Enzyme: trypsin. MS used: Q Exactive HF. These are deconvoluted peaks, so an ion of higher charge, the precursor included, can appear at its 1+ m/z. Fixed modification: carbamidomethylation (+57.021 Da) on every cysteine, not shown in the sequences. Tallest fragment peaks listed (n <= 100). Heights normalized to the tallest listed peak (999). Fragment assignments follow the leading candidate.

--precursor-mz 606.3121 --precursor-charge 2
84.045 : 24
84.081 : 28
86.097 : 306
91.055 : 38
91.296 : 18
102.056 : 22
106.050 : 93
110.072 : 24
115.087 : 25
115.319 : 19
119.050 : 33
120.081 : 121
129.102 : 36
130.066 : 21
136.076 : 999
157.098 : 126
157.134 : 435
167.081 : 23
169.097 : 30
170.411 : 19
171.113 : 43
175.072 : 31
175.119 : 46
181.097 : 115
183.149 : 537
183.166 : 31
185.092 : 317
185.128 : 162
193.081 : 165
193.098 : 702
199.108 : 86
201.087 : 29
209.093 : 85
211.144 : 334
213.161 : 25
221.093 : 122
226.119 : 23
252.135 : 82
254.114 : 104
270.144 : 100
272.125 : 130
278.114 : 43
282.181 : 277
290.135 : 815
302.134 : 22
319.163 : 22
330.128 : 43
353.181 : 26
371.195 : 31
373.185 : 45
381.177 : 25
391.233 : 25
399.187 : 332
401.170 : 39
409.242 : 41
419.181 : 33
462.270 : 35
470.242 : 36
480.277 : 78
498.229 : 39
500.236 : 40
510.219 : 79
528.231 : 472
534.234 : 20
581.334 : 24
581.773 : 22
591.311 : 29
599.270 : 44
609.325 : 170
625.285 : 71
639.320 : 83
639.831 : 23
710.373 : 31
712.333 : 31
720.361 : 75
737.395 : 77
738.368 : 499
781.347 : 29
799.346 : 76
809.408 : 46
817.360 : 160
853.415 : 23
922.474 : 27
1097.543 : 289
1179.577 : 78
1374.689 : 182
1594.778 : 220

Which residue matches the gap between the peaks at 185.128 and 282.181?
Peak-to-peak difference 97.053; matches proline (P), residue mass 97.053.

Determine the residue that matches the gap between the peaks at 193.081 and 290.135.
The spacing of 97.054 matches proline (P), whose residue mass is 97.053.

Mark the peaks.
* 106.050 = y1 +S
* 193.081 = y2 +S
* 290.135 = y3 +P
* 419.181 = y4 +E
* 817.360 = y8
* 185.128 = b2 +AI
* 282.181 = b3 +P
* 922.474 = b9
* 175.072 = y2-H2O
* 272.125 = y3-H2O
* 401.170 = y4-H2O
* 799.346 = y8-H2O
* 157.134 = a2
* 252.135 = internal PTA-H2O
* 270.144 = internal PTA
* 302.134 = internal TAE
* 330.128 = internal AEE
* 399.187 = internal PTAE
* 409.242 = internal PLPT
* 528.231 = internal PTAEE
* 609.325 = internal PLPTAE
* 625.285 = internal PTAEEP
* 84.045 = immonium E-H2O
* 86.097 = immonium L/I
* 102.056 = immonium E

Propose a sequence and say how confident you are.
AIPLPTAEEPSS [confident, 99%]